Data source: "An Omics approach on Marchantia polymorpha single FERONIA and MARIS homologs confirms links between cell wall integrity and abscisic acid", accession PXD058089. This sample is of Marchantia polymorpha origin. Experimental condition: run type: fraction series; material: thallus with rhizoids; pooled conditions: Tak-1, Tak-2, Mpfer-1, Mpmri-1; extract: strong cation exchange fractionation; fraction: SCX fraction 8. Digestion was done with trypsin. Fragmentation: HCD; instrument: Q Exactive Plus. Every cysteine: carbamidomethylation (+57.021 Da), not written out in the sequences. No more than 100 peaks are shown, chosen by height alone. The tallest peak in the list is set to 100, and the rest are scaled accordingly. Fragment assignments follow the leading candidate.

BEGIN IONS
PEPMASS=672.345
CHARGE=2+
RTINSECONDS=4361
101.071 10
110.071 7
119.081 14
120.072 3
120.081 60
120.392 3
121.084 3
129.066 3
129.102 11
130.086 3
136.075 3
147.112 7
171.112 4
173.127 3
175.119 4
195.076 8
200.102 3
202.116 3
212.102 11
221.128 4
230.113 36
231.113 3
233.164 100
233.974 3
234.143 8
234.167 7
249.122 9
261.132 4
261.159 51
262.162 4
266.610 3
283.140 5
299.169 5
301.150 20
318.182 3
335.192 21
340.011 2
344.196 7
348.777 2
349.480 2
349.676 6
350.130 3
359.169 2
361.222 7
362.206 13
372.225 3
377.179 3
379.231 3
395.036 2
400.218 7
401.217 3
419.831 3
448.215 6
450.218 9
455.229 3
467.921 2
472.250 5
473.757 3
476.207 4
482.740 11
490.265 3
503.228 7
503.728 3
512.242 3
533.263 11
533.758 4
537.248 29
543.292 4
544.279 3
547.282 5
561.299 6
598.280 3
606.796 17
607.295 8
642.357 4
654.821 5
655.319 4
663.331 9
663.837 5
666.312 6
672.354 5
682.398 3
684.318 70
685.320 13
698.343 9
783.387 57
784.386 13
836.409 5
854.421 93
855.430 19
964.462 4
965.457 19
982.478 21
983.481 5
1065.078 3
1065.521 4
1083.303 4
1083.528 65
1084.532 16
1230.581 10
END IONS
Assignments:
y1 +K 147.112
y2 +S 234.143
y3 +T 335.192
y4 +D 450.218
y5 +S 537.248
y6 +F 684.318
y7 +V 783.387
y8 +A 854.421
y9 +Q 982.478
y10 +T 1083.528
b2 +LF 261.159
b3 +T 362.206
b4 +Q 490.265
b5 +A 561.299
y1-H2O 129.102
y1-NH3 130.086
y6-H2O 666.312
y8-H2O 836.409
y9-H2O 964.462
y9-NH3 965.457
y9-H2O++ 482.740
y10-H2O 1065.521
y10-H2O++ 533.263
y10-NH3++ 533.758
y11-H2O++ 606.796
b3-H2O 344.196
b4-H2O 472.250
b5-H2O 543.292
b5-NH3 544.279
b6-H2O 642.357
a2 233.164
internal AV 171.112
internal QA 200.102
internal TQ-CO 202.116
internal TQ-H2O 212.102
internal FT-CO 221.128
internal TQ 230.113
internal FT-H2O 231.113
internal FT 249.122
internal TQA-H2O 283.140
internal QAV 299.169
internal TQA 301.150
internal AVF 318.182
internal FTQ-H2O 359.169
internal FTQ 377.179
internal TQAV 400.218
internal FTQA 448.215
immonium Q 101.071
immonium F 120.081
immonium F isotope 121.084
a2 isotope 234.167
b2 isotope 262.162
internal TQAV isotope 401.217
y11-H2O++ isotope 607.295
y6 isotope 685.320
y7 isotope 784.386
y8 isotope 855.430
y9 isotope 983.481
y10 isotope 1084.532
Proposed peptide: LFTQAVFSDTSK
Estimated confidence: 99%
Modifications: none
Elemental formula: C61H94N14O20
Calculated monoisotopic mass: 1342.6769 Da
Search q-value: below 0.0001
Order not fixed by the main ion series: L1-F2